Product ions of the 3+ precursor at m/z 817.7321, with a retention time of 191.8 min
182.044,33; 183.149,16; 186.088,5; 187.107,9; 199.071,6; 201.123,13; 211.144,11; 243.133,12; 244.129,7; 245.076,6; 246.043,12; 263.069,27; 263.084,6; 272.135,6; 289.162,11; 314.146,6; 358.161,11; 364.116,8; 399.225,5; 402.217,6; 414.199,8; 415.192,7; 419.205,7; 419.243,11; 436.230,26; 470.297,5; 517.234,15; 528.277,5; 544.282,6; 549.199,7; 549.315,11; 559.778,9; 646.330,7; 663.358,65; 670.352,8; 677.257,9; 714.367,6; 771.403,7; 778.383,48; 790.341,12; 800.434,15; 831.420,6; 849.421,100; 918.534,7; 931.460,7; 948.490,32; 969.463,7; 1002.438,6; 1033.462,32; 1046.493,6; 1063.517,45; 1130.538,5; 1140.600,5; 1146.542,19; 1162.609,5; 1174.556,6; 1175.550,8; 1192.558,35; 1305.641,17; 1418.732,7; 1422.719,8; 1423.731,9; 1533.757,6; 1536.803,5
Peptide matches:
  DM[Oxidation]TGQQIKDILEDVADNLFNR	0.99
PTMs: oxidation on M2 | Molecular formula: C103H167N29O38S | Precursor error: -0.1 ppm | Explained intensity: 74% | Bonds covered: 17 of 20 | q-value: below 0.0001 | Source protein: Sulfur oxidation protein SoxB (soxB, Q8KDM5) | Protein's organism: Chlorobaculum tepidum | Neutral mass: 2450.174 Da
Peak labels:
y2: 289.162
y3: 436.230
y4: 549.315
y5: 663.358
y6: 778.383
y7: 849.421
y8: 948.490
y9: 1063.517
y10: 1192.558
y11: 1305.641
y12: 1418.732
y13: 1533.757
b2: 263.069
b3: 364.116
b5: 549.199
b6: 677.257
b7: 790.341
b9: 1033.462
b9 2+: 517.234
b10: 1146.542
y2-NH3: 272.135
y3-NH3: 419.205
y5-NH3: 646.330
y8-NH3: 931.460
y9-NH3: 1046.493
y10-H2O: 1174.556
b2-CH4SO: 199.071
b9-CH4SO: 969.463
GQ internal: 186.088
LE internal: 243.133
KD internal: 244.129
ED internal: 245.076
GQQ internal: 314.146
LED internal: 358.161
ADNL internal: 414.199
TGQQ internal: 415.192
IKDI internal: 470.297
y10-H2O isotope: 1175.550

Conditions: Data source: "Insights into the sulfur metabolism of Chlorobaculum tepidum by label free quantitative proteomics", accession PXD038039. The analysed material came from Chlorobaculum tepidum TLS. Sample conditions: material: whole cell lysate; time: 20 hours post incubation. Cleaved with trypsin. Fragmentation was carried out by HCD.